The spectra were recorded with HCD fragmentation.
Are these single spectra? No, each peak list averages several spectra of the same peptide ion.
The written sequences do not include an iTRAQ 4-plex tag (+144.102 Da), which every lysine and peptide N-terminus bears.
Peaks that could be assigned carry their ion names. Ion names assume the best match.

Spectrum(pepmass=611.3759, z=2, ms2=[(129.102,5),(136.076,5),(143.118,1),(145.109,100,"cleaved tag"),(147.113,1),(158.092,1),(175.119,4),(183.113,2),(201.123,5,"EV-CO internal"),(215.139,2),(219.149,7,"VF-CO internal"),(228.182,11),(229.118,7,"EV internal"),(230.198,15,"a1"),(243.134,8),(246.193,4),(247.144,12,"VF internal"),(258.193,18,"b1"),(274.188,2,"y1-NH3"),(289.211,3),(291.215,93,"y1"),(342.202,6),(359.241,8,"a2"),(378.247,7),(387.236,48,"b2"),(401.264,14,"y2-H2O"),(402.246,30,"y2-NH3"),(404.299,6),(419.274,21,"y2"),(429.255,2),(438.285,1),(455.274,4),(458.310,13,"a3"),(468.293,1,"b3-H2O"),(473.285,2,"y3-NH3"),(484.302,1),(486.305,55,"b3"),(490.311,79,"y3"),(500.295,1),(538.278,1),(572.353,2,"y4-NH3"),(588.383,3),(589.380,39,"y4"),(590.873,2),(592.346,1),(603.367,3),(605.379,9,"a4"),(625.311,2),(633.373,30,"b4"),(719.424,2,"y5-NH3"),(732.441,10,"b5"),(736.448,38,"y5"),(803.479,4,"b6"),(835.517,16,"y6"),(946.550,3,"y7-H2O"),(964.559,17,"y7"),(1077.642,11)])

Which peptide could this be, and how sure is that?
  IEVFVAQK (99%)